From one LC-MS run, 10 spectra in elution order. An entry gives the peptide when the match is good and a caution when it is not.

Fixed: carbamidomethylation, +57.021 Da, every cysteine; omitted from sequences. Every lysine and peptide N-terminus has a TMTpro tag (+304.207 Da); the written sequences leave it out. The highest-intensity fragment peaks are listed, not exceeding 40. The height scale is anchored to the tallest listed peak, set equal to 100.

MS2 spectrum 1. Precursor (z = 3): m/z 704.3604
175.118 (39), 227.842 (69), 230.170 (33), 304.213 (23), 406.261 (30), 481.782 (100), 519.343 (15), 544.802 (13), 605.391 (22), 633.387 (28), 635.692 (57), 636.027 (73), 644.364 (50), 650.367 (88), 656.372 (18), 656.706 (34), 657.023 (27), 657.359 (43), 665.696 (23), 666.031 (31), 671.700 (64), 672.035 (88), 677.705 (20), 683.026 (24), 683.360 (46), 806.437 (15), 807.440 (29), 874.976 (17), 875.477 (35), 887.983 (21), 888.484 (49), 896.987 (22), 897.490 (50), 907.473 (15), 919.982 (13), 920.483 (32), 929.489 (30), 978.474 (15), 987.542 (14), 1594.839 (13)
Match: TLNM[+15.9949]TTS[+79.9663]PEEKR
ID confidence: low, 55%
Lower-ranked matches: TLNM[+15.9949]T[+79.9663]TSPEEKR [very low, 25%]; TLNM[+15.9949]TT[+79.9663]SPEEKR [very low, 15%]
Labelled peaks for the leading candidate: y1 at 175.118, y2(2+) at 304.213, b1 at 406.261, y5(2+) at 481.782, b2 at 519.343, a3 at 605.391, b3 at 633.387, precursor-98(3+) at 671.700, precursor-98(3+)+i at 672.035, precursor-64(3+) at 683.026, precursor-64(3+)+i at 683.360

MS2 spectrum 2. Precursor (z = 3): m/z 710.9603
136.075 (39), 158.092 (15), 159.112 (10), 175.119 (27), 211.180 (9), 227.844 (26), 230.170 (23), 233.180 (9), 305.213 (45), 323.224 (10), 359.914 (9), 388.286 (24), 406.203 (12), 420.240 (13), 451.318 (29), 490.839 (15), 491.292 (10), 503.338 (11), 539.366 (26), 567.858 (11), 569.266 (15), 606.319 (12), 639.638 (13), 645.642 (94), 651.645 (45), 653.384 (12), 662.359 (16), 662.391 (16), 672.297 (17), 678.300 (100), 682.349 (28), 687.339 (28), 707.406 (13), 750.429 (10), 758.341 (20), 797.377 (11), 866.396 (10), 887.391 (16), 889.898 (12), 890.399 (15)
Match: DS[+79.9663]YSSSRS[+79.9663]DLYSSGR
ID confidence: very low, 20%
Lower-ranked matches: DSYS[+79.9663]SSRS[+79.9663]DLYSSGR [very low, 15%]; DSY[+79.9663]SSSRS[+79.9663]DLYSSGR [very low, 10%]; DSYSS[+79.9663]SRS[+79.9663]DLYSSGR [very low, 10%]
Labelled peaks for the leading candidate: immonium Y at 136.075, y1-17 at 158.092, y1 at 175.119, cleaved tag at 305.213, y4 at 406.203, b1 at 420.240, y5 at 569.266, precursor-98(3+) at 678.300, y6 at 682.349, y7 at 797.377, y8-98 at 866.396

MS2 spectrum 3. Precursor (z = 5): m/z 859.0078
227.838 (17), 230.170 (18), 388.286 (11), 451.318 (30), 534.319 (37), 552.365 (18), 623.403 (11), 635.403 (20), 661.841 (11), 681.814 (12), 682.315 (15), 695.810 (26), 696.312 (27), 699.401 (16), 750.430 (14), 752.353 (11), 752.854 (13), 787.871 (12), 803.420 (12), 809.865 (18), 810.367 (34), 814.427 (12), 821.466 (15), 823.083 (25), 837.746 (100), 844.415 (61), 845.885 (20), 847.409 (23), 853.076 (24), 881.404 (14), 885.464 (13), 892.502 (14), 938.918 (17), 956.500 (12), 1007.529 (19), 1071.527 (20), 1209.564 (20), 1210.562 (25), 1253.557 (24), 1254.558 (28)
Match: ATGPPS[+79.9663]QNSNIGTGRGSEGDCS[+79.9663]PEDKNSVTAK
ID confidence: very low, 10%
Lower-ranked matches: ATGPPS[+79.9663]QNSNIGTGRGS[+79.9663]EGDCSPEDKNSVTAK [very low, 5%]; ATGPPS[+79.9663]QNS[+79.9663]NIGTGRGSEGDCSPEDKNSVTAK [very low, 5%]; ATGPPSQNS[+79.9663]NIGTGRGSEGDCS[+79.9663]PEDKNSVTAK [very low, 5%]
Labelled peaks for the leading candidate: y1 at 451.318, b3 at 534.319, y3 at 623.403

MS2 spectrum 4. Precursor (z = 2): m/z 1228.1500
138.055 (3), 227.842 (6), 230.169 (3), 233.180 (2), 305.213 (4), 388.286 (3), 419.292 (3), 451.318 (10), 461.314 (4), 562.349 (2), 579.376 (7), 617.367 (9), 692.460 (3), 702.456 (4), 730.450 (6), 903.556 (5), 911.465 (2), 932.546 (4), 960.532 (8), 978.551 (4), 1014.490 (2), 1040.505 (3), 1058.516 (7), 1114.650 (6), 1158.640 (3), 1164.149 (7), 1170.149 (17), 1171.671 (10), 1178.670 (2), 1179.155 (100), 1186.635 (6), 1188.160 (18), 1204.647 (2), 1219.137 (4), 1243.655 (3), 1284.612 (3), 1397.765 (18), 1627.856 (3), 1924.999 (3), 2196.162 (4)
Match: RSS[+79.9663]ITEPEGPGGPNIQK
ID confidence: low, 50%
Lower-ranked matches: RS[+79.9663]SITEPEGPGGPNIQK [low, 45%]
Labelled peaks for the leading candidate: cleaved tag at 305.213, y1 at 451.318, b1 at 461.314, y2-17 at 562.349, y2 at 579.376, b3-98 at 617.367, y3 at 692.460, b4-98 at 730.450, y5 at 903.556, b5-18 at 911.465, b6-98 at 960.532, b6-18 at 1040.505, b6 at 1058.516, y8 at 1114.650, y9 at 1171.671, precursor-98(2+) at 1179.155, b8-98 at 1186.635, precursor-18(2+) at 1219.137, b9-98 at 1243.655, b8 at 1284.612, y11 at 1397.765, y13 at 1627.856

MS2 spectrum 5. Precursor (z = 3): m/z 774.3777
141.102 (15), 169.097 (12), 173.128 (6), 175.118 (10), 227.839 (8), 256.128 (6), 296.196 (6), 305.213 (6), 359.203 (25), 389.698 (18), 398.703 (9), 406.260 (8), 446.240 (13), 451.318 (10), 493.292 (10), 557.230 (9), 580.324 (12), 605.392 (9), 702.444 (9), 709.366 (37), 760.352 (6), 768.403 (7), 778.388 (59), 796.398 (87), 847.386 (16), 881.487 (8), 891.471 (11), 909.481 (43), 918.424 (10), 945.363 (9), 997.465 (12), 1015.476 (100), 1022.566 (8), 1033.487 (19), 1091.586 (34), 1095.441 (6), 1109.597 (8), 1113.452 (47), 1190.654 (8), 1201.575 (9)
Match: TSSESIISVPASSTS[+79.9663]GSPSR
ID confidence: very low, 35%
Lower-ranked matches: TSSESIISVPASSTSGS[+79.9663]PSR [very low, 25%]; TSSESIISVPASST[+79.9663]SGSPSR [very low, 20%]; TSSESIISVPASS[+79.9663]TSGSPSR [very low, 15%]
Labelled peaks for the leading candidate: int. PA-28 at 141.102, int. PA at 169.097, y1 at 175.118, int. PAS at 256.128, cleaved tag at 305.213, y3 at 359.203, b1 at 406.260, b2 at 493.292, y11(2+) at 557.230, b3 at 580.324, b4 at 709.366, y8-98 at 760.352, a5 at 768.403, b5-18 at 778.388, b5 at 796.398, y9-98 at 847.386, a6 at 881.487, b6-18 at 891.471, b6 at 909.481, y10-98 at 918.424, y9 at 945.363, y11-98 at 1015.476, b7 at 1022.566, b8-18 at 1091.586, y11-18 at 1095.441, b8 at 1109.597, y11 at 1113.452, b9-18 at 1190.654, y13-98 at 1201.575

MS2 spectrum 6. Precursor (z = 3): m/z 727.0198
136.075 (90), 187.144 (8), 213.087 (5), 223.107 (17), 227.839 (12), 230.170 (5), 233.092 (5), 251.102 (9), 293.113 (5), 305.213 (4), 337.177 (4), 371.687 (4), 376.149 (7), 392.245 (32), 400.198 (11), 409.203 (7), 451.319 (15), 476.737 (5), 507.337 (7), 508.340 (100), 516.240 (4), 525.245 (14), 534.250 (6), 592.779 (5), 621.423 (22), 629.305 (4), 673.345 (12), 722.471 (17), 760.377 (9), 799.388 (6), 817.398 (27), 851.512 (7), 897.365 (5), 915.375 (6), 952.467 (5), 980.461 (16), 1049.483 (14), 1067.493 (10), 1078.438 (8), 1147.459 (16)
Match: SPS[+79.9663]DSGYSYETIGK
ID confidence: high, 90%
Lower-ranked matches: S[+79.9663]PSDSGYSYETIGK [very low, 5%]
Precursor error: -0.1 ppm; Cleavages seen: 8 of 13
Labelled peaks for the leading candidate: immonium Y at 136.075, int. YS-28 at 223.107, int. YS-18 at 233.092, int. YS at 251.102, int. YE at 293.113, cleaved tag at 305.213, b1 at 392.245, y1 at 451.319, y2 at 508.340, y3 at 621.423, b4-98 at 673.345, y4 at 722.471, b5-98 at 760.377, b6-98 at 817.398, y5 at 851.512, b6-18 at 897.365, b6 at 915.375, b7-98 at 980.461, b8-98 at 1067.493, b7 at 1078.438, b8-18 at 1147.459

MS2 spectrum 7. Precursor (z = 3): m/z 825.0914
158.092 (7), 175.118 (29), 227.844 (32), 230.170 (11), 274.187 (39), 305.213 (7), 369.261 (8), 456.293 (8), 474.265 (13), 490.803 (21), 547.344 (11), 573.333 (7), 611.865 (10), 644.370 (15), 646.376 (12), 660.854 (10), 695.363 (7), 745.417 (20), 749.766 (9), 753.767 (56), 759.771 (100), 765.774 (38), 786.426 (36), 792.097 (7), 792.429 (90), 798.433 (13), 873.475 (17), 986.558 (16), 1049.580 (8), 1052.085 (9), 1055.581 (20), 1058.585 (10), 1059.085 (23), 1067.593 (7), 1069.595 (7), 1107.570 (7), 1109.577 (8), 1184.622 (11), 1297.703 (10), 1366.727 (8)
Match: KSSS[+79.9663]LES[+79.9663]LQTAVAEVR
ID confidence: high, 85%
Lower-ranked matches: KSS[+79.9663]SLES[+79.9663]LQTAVAEVR [very low, 5%]; KS[+79.9663]SSLES[+79.9663]LQTAVAEVR [very low, 5%]
Precursor error: +0.0 ppm; Cleavages seen: 11 of 15
Labelled peaks for the leading candidate: y1-17 at 158.092, y1 at 175.118, y2 at 274.187, cleaved tag at 305.213, b1(2+) at 369.261, b3(2+) at 456.293, y4 at 474.265, b4-98(2+) at 490.803, b5-98(2+) at 547.344, y5 at 573.333, b6-98(2+) at 611.865, y6 at 644.370, b6(2+) at 660.854, b7-98(2+) at 695.363, y7 at 745.417, precursor-98(3+) at 792.429, y8 at 873.475, y9 at 986.558, y10-98 at 1055.581, y11-98 at 1184.622, y12-98 at 1297.703

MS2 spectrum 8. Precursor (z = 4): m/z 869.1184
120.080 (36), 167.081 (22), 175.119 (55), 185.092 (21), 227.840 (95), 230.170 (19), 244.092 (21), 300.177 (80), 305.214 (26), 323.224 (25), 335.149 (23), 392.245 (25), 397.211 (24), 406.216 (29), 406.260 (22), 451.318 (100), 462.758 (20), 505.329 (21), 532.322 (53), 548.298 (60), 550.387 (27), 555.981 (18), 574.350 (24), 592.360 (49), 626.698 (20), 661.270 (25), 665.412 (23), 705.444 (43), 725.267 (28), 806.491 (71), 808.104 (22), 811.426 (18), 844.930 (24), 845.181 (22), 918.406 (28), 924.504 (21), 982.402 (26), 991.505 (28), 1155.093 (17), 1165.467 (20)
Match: SSS[+79.9663]PPSLLDQLQM[+15.9949]GCDGASCGSLNM[+15.9949]ECR
ID confidence: low, 45%
Lower-ranked matches: SS[+79.9663]SPPSLLDQLQM[+15.9949]GCDGASCGSLNM[+15.9949]ECR [very low, 10%]
Labelled peaks for the leading candidate: y1 at 175.119, cleaved tag at 305.214, y2 at 335.149, b1 at 392.245, b3-98 at 548.298, y5-64 at 661.270, y5 at 725.267, y8-64 at 918.406, y8 at 982.402, y10-64 at 1165.467

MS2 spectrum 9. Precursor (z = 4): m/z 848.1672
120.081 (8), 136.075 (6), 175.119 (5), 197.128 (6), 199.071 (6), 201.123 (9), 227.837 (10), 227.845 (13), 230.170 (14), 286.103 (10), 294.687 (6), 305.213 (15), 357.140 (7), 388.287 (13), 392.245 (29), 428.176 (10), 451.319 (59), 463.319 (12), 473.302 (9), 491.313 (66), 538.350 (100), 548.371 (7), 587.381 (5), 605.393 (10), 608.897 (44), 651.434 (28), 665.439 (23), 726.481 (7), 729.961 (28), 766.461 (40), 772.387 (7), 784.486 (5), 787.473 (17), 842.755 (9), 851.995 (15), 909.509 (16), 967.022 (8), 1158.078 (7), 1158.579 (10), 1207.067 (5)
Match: SVPPVKLEDEDDS[+79.9663]DS[+79.9663]ELDLSK
ID confidence: very high, 99%
Precursor error: -0.0 ppm; Cleavages seen: 14 of 20
Labelled peaks: int. VP at 197.128, int. LS at 201.123, cleaved tag at 305.213, b1 at 392.245, y1 at 451.319, a2 at 463.319, b2-18 at 473.302, b2 at 491.313, y2 at 538.350, b6(2+) at 608.897, y3 at 651.434, b7(2+) at 665.439, int. PPVK at 726.481, b8(2+) at 729.961, y4 at 766.461, b5 at 784.486, b9(2+) at 787.473, b10(2+) at 851.995, b11(2+) at 909.509, b12(2+) at 967.022, b16-98(2+) at 1207.067

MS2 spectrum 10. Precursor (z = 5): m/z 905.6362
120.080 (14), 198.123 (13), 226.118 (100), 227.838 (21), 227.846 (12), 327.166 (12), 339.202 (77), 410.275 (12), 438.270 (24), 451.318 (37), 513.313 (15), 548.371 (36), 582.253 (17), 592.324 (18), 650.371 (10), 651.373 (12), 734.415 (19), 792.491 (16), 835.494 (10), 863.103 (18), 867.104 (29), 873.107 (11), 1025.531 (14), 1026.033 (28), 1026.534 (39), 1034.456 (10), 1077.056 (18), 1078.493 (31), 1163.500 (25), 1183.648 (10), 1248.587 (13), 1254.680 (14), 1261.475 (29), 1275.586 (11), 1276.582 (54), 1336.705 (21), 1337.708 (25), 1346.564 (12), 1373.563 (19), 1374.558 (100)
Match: SVNEDDNPPS[+79.9663]PIGGDM[+15.9949]M[+15.9949]DSLISQLQPPPQQQPFPK
ID confidence: low, 45%
Lower-ranked matches: SVNEDDNPPSPIGGDM[+15.9949]M[+15.9949]DS[+79.9663]LISQLQPPPQQQPFPK [very low, 5%]; SVNEDDNPPSPIGGDM[+15.9949]M[+15.9949]DSLIS[+79.9663]QLQPPPQQQPFPK [very low, 5%]
Labelled peaks for the leading candidate: immonium F at 120.080, y1 at 451.318, y2 at 548.371, y10(2+) at 734.415, y4 at 792.491, b7 at 1078.493

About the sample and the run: The sample originates from Homo sapiens. The study identifies TBK1 phosphorylation targets linked to ALS/FTD by comparing isogenic induced pluripotent stem cell lines with different TBK1 genotypes, both as proliferating stem cells and as induced excitatory neurons. Samples were multiplexed with TMTpro 18-plex labels and analysed by phosphoproteomics normalised to protein abundance. The sample: method: TMTpro 18-plex, Orbitrap HCD MS2. Proteolytic enzyme: trypsin. Tandem mass spectra were obtained by HCD.